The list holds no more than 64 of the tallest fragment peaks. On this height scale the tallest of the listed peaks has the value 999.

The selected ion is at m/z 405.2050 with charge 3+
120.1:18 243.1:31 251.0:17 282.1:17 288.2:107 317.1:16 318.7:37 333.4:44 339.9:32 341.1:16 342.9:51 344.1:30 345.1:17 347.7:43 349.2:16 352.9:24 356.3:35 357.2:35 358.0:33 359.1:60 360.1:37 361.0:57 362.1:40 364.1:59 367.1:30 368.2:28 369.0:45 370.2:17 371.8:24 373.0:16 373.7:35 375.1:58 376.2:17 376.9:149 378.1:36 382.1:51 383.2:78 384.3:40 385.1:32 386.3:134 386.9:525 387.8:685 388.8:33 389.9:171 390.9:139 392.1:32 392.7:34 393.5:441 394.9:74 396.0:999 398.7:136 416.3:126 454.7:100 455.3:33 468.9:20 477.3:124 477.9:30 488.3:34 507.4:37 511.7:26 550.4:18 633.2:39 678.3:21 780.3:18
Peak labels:
- y6(2+) or a3, 396.0
- y7-18(2+), 477.3
- b7-17(2+) or b7-18(2+), 454.7
- b5(2+), 333.4
- b2, 243.1
Possible sequences: {"IET(+79.97)KLM(+15.99)INR": "probable, 90%"}
Modifications: phosphorylation on T3 and oxidation on M6
Elemental formula: C48H89N14O18PS
Calculated monoisotopic mass: 1212.5938 Da
Share of listed intensity explained: 23%
Bond coverage: 2 of 8
Residues the ladder does not order: I1-E2, T3-L5, M6-R9

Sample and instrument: This one is from Mus musculus. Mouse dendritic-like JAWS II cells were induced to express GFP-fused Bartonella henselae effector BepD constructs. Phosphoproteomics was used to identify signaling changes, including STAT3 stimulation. Sample details: strain: JAWS II; extract: TiO2 phosphopeptide enrichment. MS/MS acquired on LTQ Orbitrap Elite. Fragment masses are of low resolution, good to about 0.5 m/z.